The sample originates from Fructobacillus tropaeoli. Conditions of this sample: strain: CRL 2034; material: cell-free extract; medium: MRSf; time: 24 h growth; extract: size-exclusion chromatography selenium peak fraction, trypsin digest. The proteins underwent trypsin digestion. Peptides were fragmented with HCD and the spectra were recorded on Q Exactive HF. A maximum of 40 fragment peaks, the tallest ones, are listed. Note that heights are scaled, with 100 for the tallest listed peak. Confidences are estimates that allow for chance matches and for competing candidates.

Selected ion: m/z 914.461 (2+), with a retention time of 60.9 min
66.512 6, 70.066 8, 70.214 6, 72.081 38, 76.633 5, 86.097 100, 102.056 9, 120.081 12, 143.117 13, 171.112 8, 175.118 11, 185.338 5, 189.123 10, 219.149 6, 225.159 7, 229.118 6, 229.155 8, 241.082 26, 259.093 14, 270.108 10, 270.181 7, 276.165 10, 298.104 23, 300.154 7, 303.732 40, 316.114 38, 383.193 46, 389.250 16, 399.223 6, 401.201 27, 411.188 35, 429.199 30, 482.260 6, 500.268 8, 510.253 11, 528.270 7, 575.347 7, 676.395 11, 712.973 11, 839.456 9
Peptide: EEGLVFDQAYTSVLTR (confidence 0.99)
Molecular formula: C81H126N20O28
Calculated monoisotopic mass: 1826.9050 Da
Backbone bonds with an ion: 10 of 15
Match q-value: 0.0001
Protein: 2,3-bisphosphoglycerate-dependent phosphoglycerate mutase (gpmA, A0A3F3HHC1)
Protein positions: 45-60
Precursor neutral mass: 1826.907 Da
Residues whose order the peaks leave open: F6-A9, S12-V13
Annotation:
66.512 6 = ?, 70.066 8 = ?, 70.214 6 = ?, 72.081 38 = imm(V), 76.633 5 = ?, 86.097 100 = imm(L/I), 102.056 9 = a1, 120.081 12 = imm(F), 143.117 13 = internal GL-CO, 171.112 8 = internal GL, 175.118 11 = y1, 185.338 5 = ?, 189.123 10 = ?, 219.149 6 = ?, 225.159 7 = ?, 229.118 6 = ?, 229.155 8 = ?, 241.082 26 = b2-H2O, 259.093 14 = b2, 270.108 10 = ?, 270.181 7 = internal GLV, 276.165 10 = y2, 298.104 23 = b3-H2O, 300.154 7 = internal EGL, 303.732 40 = ?, 316.114 38 = b3, 383.193 46 = ?, 389.250 16 = y3, 399.223 6 = internal EGLV, 401.201 27 = a4, 411.188 35 = b4-H2O, 429.199 30 = b4, 482.260 6 = ?, 500.268 8 = a5, 510.253 11 = b5-H2O, 528.270 7 = b5, 575.347 7 = y5, 676.395 11 = y6, 712.973 11 = ?, 839.456 9 = y7